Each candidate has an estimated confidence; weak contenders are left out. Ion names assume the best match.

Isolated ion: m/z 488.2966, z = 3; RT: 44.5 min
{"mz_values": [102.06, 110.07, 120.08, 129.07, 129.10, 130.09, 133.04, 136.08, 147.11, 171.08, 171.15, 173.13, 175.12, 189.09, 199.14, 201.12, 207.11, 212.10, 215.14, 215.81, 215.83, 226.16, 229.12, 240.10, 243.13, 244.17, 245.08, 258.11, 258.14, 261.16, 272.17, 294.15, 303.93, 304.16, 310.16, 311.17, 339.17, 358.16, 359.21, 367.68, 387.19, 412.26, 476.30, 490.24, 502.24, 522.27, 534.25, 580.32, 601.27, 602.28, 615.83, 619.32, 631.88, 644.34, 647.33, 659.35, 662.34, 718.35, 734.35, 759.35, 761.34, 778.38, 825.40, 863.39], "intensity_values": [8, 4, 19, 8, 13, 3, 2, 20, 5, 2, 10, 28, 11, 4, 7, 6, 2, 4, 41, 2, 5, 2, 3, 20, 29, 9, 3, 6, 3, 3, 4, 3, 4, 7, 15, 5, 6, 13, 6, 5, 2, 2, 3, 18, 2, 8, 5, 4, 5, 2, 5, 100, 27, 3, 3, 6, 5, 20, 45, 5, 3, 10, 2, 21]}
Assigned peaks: 147.11 is y1 +K; 244.17 is y2 +P; 412.26 is y4 +PA; 631.88 is y12^2; 201.12 is b2 +SI; 258.14 is b3 +G; 387.19 is b4 +E; 129.10 is y1-H2O; 130.09 is y1-NH3; 226.16 is y2-H2O; 173.13 is a2; 102.06 is Imm-E
Ranked matches:
1) SIGERPVLKAPAPK (0.90)
PTMs: none
Theoretical neutral mass: 1461.8667 Da
Precursor error: +0.8 ppm
Explained intensity: 16%
Backbone bonds with an ion: 6 of 13
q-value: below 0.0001
Protein: Protein FAM3B (Fam3b, Q9D309)
Location: 46-59
Precursor neutral mass: 1461.868 Da
Residues whose order the peaks leave open: S1-I2, R5-A10, P11-A12

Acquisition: Sample origin: Mus musculus. Sample details: genotype: wild type; health: healthy. Proteins were digested with trypsin. Instrument and fragmentation method: Q Exactive HF-X, HCD.